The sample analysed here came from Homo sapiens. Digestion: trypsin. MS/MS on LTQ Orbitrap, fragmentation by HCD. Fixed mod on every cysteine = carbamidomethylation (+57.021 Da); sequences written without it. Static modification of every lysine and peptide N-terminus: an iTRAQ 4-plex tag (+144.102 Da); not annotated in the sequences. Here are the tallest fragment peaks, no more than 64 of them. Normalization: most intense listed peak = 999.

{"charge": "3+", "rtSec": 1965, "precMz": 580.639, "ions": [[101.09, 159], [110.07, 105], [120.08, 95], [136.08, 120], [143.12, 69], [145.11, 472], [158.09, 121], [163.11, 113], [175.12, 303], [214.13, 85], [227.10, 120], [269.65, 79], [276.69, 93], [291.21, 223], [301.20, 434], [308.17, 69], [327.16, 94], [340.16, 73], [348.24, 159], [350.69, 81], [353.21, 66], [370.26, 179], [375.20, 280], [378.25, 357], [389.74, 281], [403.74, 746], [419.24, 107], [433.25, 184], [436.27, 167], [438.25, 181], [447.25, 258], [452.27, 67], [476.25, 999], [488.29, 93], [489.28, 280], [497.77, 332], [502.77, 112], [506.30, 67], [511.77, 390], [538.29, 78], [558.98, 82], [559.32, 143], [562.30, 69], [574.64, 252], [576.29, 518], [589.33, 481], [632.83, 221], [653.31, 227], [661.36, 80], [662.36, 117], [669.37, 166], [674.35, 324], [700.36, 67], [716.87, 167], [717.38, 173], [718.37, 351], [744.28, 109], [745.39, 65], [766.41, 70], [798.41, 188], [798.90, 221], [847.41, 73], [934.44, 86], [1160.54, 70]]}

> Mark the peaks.
y1 +R (175.12), y3 +AE (375.20), y4 +T (476.25), y5 +L (589.33), y6 +E (718.37), y7 +E (847.41), y8 +S (934.44), y10 +PE (1160.54), y11++ +K (716.87), b1 +Y (308.17), b4++ +KPE (403.74), b5++ +S (447.25), b6++ +E (511.77), b7++ +E (576.29), b8++ +L (632.83), y1-NH3 (158.09), y6-H2O (700.36), b5-H2O++ (438.25), b6-H2O++ (502.77), b9-H2O++ (674.35), p-H2O+++ (574.64), internal PE (227.10), internal KP (370.26), immonium Y (136.08), cleaved tag (145.11), y11++ isotope (717.38)

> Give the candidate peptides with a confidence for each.
1. YKPESEELTAER: 0.99

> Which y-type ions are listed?
y1, y3, y4, y5, y6, y7, y8, y10 and y11.